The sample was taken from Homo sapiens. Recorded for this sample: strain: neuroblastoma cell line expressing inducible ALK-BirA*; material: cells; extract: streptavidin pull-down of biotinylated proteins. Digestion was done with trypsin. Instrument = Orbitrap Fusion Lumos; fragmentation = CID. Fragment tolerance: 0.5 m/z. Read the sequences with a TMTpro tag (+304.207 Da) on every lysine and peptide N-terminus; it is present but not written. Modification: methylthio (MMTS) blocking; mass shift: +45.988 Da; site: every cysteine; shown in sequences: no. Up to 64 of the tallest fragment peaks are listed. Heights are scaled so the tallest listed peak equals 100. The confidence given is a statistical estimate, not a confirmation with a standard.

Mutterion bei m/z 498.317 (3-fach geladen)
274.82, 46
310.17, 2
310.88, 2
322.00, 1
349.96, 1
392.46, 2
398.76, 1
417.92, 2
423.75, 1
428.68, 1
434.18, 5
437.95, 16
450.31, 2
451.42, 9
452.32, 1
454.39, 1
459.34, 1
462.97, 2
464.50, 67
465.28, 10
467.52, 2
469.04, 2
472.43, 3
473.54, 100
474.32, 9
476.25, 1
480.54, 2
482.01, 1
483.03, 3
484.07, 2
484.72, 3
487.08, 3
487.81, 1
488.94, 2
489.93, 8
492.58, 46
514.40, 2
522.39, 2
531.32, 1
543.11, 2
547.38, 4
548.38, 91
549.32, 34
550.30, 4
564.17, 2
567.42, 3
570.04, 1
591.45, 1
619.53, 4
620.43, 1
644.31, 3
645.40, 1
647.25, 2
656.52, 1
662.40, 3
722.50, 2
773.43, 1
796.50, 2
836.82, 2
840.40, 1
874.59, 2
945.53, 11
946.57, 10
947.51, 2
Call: GAGGALLTPK [0.35]; or ILQNTAPK [0.30]
Neutral mass: 1491.929 Da
Matched peaks (top candidate):
- b8(2+), 473.54
- y2, 548.38
- b8-H2O(2+), 464.50
- y2(2+), 274.82
- p-H2O(3+), 492.58
- y2 13C, 549.32
- y5(2+), 437.95
- b8, 945.53
- y1, 451.42
- b4, 547.38
- y1 13C, 452.32